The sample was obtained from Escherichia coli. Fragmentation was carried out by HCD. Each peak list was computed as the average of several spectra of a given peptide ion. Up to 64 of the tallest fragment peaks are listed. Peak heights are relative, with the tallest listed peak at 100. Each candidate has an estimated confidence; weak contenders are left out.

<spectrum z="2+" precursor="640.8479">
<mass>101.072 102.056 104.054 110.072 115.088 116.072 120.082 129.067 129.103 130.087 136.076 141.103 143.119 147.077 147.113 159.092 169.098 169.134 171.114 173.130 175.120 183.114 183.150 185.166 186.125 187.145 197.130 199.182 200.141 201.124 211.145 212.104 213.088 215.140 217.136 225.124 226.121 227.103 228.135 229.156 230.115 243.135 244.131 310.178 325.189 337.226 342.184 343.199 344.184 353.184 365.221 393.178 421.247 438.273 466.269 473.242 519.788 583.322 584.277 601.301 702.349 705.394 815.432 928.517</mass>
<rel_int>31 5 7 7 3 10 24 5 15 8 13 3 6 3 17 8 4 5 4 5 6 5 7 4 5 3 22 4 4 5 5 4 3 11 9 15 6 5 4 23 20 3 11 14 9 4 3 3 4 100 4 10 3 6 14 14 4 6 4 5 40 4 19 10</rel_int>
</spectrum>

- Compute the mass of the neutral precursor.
  Taking the proton mass 1.00728 off the m/z and then multiplying by 2 gives 1279.681 Da.

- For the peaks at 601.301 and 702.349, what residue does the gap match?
  For a gap of 101.048, the match is threonine (T), with residue mass 101.048.

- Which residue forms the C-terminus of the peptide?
  Lysine, symbol K.

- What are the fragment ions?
  147.113 [y1 +K], 310.178 [y2 +Y], 473.242 [y3 +Y], 601.301 [y4 +Q], 702.349 [y5 +T], 815.432 [y6 +I], 928.517 [y7 +L], 225.124 [b2 +Q[Gln->pyro-Glu]L], 353.184 [b3 +Q], 466.269 [b4 +L], 129.103 [y1-18], 130.087 [y1-17], 584.277 [y4-17], 519.788 [y8-18^2], 197.130 [a2], 325.189 [a3], 438.273 [a4], 187.145 [internal-IT-28], 212.104 [internal-TQ-18], 215.140 [internal-IT], 230.115 [internal-TQ], 343.199 [internal-ITQ], 393.178 [internal-TQY], 101.072 [imm Q], 136.076 [imm Y]

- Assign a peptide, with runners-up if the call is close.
  Q[Gln->pyro-Glu]LQLITQYYK
Reliability: confident

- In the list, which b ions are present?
  b2, b3 and b4.

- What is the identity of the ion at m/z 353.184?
  Peak m/z 353.184 -> b3: the first 3 residues (QLQ), charge 1+.

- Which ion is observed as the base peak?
  At m/z 353.184: b3, corresponding to the first 3 residues (QLQ), charge 1+.